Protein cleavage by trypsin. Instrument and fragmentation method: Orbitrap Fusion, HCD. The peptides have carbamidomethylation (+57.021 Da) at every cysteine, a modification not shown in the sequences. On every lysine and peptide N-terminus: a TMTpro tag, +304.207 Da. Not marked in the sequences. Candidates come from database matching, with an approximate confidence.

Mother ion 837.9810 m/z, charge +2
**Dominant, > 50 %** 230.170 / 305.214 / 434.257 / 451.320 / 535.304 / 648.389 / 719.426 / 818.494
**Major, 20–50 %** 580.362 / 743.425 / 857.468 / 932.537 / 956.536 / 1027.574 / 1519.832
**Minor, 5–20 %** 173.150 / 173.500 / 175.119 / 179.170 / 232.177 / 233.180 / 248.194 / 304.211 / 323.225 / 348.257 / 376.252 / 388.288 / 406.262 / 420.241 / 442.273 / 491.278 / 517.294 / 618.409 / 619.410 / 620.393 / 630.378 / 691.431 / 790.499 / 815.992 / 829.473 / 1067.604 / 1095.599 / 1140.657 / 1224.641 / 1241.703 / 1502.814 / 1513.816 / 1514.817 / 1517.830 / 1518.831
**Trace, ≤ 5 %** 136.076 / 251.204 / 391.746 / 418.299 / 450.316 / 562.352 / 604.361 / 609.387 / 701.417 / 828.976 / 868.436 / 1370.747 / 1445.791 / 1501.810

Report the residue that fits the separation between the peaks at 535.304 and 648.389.
Gap: 113.085 | Match: leucine or isoleucine (L/I) | Residue mass: 113.084

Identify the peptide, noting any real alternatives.
ETLAVNYEK - very high

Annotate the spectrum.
{"y1": 451.320, "y2": 580.362, "y3": 743.425, "y4": 857.468, "y5": 956.536, "y6": 1027.574, "y7": 1140.657, "y8": 1241.703, "b1": 434.257, "b2": 535.304, "b3": 648.389, "b4": 719.426, "b5": 818.494, "b6": 932.537, "b7": 1095.599, "b8": 1224.641, "y2-H2O": 562.352, "b2-H2O": 517.294, "b3-H2O": 630.378, "b4-H2O": 701.417, "a1": 406.262, "a3": 620.393, "a4": 691.431, "a5": 790.499, "a7": 1067.604, "precursor-H2O 2+": 828.976, "precursor-NH3 2+": 829.473, "imm Y": 136.076, "tag ion": 305.214}

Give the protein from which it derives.
Coiled-coil domain containing 6 (Ccdc6, D4AEK9), residues 121 to 129.

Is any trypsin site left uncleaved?
Zero missed sites.